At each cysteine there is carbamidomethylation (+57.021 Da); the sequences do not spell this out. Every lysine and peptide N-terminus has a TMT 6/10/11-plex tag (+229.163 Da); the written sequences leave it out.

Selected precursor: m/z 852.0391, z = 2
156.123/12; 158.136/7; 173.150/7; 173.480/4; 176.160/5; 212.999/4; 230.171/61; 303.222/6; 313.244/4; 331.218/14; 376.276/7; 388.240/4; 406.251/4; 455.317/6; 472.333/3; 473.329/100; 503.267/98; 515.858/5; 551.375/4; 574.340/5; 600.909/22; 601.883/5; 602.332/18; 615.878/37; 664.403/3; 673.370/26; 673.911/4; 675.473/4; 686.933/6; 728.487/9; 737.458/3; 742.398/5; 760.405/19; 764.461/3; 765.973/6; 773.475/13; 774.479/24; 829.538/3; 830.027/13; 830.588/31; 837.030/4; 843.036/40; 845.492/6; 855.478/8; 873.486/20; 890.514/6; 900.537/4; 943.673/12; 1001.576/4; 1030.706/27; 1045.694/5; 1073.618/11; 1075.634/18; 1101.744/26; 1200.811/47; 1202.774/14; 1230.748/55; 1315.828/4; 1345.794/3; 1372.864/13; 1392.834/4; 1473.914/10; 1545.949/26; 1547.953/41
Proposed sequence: TGDVASLKPK [0.99]
Chemical formula: C68[13C]12H138N15[15N]3O21
Precursor mass error: +2.3 ppm
Matched intensity: 72%
Cleavages seen: 9 of 9
Residues whose order the peaks leave open: none
Identified fragments: whole tag at 230.17, a_1 at 303.22, b_1 at 331.22, y_1 at 376.28, b_2 at 388.24, y_2-18 at 455.32, y_2 at 473.33, b_3 at 503.27, y_5^2 at 515.86, y_6^2 at 551.38, a_4 at 574.34, y_7^2 at 600.91, b_4 at 602.33, b_8^2 at 615.88, b_9^2 at 664.40, b_5 at 673.37, y_9^2 at 686.93, b_6-18 at 742.40, b_6 at 760.41, y_3 at 830.59, prec-18^2 at 843.04, a_7 at 845.49, b_7-18 at 855.48, b_7 at 873.49, y_4 at 943.67, y_5 at 1030.71, y_6 at 1101.74, y_7 at 1200.81, b_8 at 1230.75, y_8 at 1315.83, y_9 at 1372.86

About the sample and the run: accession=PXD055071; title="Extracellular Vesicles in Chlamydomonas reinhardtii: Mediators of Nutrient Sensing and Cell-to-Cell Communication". Derived from Chlamydomonas reinhardtii. Sample conditions: material: extracellular vesicles from culture medium. Peptides were produced with trypsin as the protease. Peptides were fragmented with HCD and the spectra were recorded on Orbitrap Fusion.